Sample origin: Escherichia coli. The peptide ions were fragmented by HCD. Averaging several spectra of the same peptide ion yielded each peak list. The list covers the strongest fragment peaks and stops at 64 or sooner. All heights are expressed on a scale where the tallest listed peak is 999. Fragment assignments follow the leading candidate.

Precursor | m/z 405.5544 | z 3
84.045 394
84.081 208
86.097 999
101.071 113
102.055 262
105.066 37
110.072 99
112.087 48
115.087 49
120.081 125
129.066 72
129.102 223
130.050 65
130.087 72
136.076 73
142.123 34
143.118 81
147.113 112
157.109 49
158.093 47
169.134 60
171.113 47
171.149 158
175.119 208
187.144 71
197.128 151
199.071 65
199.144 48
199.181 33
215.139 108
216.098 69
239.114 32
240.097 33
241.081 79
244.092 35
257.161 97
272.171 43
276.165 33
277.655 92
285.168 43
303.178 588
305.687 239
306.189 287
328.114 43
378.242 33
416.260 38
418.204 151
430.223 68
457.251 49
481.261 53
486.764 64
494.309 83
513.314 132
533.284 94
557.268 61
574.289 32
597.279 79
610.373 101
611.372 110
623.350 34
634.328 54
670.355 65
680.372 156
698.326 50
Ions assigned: 175.119: y1, 303.178: y2, 418.204: y3, 574.289: y5, 430.223: y7^2, 486.764: y8^2, 157.109: y1-18, 158.093: y1-17, 285.168: y2-18, 557.268: y5-17, 494.309: b4-18, 623.350: b5-18, 680.372: b6-18, 102.055: a1, 215.139: a2, 84.045: immonium E-18, 86.097: immonium L/I, 101.071: immonium Q, 112.087: immonium R-17
Ranking: {"ELLREGVDQR": "firm, 99%"}
Modifications: none
Cleavages seen: 6 of 9
Source protein: Chromosome partition protein MukB (mukB, P22523)
Residues: 500-509
Organism: Escherichia coli
Order taken from the database: E1-L2, R4-E5, G6-V7